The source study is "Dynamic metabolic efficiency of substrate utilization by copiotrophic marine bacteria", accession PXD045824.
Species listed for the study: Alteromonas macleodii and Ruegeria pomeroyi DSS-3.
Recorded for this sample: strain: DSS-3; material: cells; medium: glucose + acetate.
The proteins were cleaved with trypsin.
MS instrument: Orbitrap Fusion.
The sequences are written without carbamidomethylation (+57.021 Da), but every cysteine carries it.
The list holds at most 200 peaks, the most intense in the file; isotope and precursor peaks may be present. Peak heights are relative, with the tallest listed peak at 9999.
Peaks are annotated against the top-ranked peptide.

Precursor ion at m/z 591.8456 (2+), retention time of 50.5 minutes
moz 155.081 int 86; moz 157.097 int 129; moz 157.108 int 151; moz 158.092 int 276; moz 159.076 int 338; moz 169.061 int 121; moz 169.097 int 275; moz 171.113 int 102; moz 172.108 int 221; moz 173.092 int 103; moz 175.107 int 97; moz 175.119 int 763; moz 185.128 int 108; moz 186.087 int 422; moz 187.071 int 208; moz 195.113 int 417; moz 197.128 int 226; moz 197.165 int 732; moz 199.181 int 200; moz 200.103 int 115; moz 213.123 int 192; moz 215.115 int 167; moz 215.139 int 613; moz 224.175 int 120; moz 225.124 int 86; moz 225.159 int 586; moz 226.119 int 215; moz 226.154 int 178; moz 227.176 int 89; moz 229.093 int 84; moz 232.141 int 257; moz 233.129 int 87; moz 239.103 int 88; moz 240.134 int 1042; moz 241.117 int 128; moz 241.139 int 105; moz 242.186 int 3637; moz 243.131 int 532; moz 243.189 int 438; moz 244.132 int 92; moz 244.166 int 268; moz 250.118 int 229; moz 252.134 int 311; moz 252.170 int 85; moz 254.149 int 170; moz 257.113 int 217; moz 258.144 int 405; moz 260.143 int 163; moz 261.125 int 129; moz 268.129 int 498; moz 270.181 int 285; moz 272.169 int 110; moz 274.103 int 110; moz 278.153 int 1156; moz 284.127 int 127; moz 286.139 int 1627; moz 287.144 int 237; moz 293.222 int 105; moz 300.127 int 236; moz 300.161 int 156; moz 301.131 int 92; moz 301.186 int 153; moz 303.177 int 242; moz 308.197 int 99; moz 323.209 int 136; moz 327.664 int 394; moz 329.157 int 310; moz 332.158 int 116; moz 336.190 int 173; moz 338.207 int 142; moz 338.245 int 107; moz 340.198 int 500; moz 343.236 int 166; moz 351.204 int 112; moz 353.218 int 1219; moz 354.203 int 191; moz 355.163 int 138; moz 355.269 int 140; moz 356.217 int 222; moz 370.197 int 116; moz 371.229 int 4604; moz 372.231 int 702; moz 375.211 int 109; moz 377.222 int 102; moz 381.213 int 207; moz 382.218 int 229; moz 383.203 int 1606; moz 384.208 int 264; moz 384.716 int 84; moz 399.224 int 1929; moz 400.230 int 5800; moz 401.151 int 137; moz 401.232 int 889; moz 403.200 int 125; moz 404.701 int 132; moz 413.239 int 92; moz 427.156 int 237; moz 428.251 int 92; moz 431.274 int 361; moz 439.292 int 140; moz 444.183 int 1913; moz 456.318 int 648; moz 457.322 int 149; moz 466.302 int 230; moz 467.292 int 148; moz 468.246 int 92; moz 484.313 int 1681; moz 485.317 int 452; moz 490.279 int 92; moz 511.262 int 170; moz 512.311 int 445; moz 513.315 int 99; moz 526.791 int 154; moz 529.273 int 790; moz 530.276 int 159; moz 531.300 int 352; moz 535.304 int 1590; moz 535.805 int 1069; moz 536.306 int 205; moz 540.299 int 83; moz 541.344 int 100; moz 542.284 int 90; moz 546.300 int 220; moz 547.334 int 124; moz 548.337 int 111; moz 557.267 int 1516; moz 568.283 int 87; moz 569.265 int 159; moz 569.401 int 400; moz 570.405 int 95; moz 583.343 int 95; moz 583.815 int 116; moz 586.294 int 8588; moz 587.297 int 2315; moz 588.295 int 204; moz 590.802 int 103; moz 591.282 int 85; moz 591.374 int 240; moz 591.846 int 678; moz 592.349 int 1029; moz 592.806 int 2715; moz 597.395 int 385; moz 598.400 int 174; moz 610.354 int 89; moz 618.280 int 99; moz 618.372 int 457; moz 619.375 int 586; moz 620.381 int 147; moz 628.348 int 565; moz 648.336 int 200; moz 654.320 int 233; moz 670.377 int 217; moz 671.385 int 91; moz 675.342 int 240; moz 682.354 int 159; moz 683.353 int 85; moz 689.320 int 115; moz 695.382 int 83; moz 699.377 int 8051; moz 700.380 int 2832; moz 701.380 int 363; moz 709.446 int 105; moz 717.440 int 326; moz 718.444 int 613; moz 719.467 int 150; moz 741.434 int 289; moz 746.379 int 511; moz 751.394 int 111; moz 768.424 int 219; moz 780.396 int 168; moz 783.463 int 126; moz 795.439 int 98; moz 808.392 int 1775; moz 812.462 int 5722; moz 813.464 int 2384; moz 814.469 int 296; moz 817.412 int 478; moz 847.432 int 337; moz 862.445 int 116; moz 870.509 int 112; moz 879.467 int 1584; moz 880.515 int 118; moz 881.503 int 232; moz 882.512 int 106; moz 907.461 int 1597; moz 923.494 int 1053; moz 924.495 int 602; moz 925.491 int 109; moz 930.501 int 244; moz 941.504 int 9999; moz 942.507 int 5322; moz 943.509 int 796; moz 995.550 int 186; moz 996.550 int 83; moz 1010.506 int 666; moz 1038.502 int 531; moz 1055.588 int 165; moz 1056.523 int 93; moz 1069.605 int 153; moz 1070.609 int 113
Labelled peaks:
ion	m/z
y1	175.12
y2	232.14
y3	303.18
y4	400.23
y5	529.27
y6	586.29
y7	699.38
y8	812.46
y9	941.50
y10	1069.61
y10 2+	535.30
b2	242.19
b3	371.23
b4	484.31
b5	597.40
b7	783.46
b8	880.52
y1-H2O	157.11
y1-NH3	158.09
y2-NH3	215.12
y4-H2O	382.22
y4-NH3	383.20
y5-H2O	511.26
y6-H2O	568.28
y6-NH3	569.27
y7-NH3	682.35
y8-NH3	795.44
y9-H2O	923.49
y10-NH3 2+	526.79
b2-H2O	224.18
b2-NH3	225.16
b3-H2O	353.22
b3-NH3	354.20
b4-H2O	466.30
a3	343.24
a4	456.32
a5	569.40
precursor 2+	591.85
internal-GE-CO	159.08
internal-GE-H2O	169.06
internal-PA	169.10
internal-IG	171.11
internal-GE	187.07
internal-II-CO	199.18
internal-PAG	226.12
internal-II	227.18
internal-KE-H2O	240.13
internal-KE	258.14
internal-EII-H2O	338.21
internal-GEPA	355.16
internal-EII	356.22
internal-EIIG	413.24
internal-KE-H2O isotope	241.14
b2 isotope	243.19
b3 isotope	372.23
y4-NH3 isotope	384.21
y4 isotope	401.23
a4 isotope	457.32
b4 isotope	485.32
y5 isotope	530.28
y10 2+ isotope	535.81
y10 2+ 2nd isotope	536.31
a5 isotope	570.41
y6 isotope	587.30
y6 2nd isotope	588.30
b5 isotope	598.40
y7-NH3 isotope	683.35
y7 isotope	700.38
y7 2nd isotope	701.38
y8 isotope	813.46
y8 2nd isotope	814.47
y9-H2O isotope	924.50
y9-H2O 2nd isotope	925.49
y9 isotope	942.51
y9 2nd isotope	943.51
y10 isotope	1070.61
Top hit: LKEIIGEPAGR
Posterior probability: 0.99
PTMs: none | Chemical formula: C52H91N15O16 | Monoisotopic mass: 1181.6768 Da | Precursor error: -0.1 ppm | Explained intensity: 68% | Backbone bonds with an ion: 10 of 10 | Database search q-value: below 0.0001 | From protein: Argininosuccinate lyase (argH, Q5LXC0) | Protein's organism: Ruegeria pomeroyi | Residues whose order the peaks leave open: none
Apparently also in the isolation window: RGDDLPPGVMK (2+), giving y2 278.15, b3 329.16, y3 377.22, b4 444.18, b5 557.27, y6 628.35, b6 654.32, y7 741.43, b8 808.39, b9 907.46, b10 1038.50